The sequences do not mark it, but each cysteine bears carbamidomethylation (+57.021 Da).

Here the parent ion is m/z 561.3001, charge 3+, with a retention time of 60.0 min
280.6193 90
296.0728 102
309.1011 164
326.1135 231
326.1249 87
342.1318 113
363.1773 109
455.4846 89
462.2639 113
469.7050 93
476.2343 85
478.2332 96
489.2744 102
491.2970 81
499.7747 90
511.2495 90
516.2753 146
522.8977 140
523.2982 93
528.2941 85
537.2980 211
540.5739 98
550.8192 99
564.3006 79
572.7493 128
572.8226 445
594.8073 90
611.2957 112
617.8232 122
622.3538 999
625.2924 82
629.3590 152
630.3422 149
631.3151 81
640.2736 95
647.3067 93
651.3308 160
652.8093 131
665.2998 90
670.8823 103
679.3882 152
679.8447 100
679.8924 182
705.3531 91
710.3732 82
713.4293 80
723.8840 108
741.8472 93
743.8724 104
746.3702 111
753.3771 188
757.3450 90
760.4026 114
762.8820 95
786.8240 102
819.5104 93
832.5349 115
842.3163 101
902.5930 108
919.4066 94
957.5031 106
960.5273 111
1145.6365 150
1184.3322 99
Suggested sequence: KPKPPAPEDLAVICF
Conf.: medium
Labelled peaks:
  326.1135 y2
  491.2970 PKPPA internal
  528.2941 b10-H2O(2+)
  537.2980 b10(2+)
  564.3006 b11-NH3(2+)
  572.8226 b11(2+)
  622.3538 b12(2+)
  960.5273 b9

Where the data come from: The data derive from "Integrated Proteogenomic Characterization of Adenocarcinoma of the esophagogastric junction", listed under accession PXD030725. Organism(s): Homo sapiens. Proteomic and phosphoproteomic profiling of esophagogastric junction adenocarcinoma tumors and paired normal adjacent tissues from patients. The design supports tumor versus normal adjacent tissue comparisons and comparison of proteomic subtypes among tumors. Recorded for this sample: material: esophagogastric junction tissue. Proteins were subjected to digestion with trypsin. MS instrument: autoflex.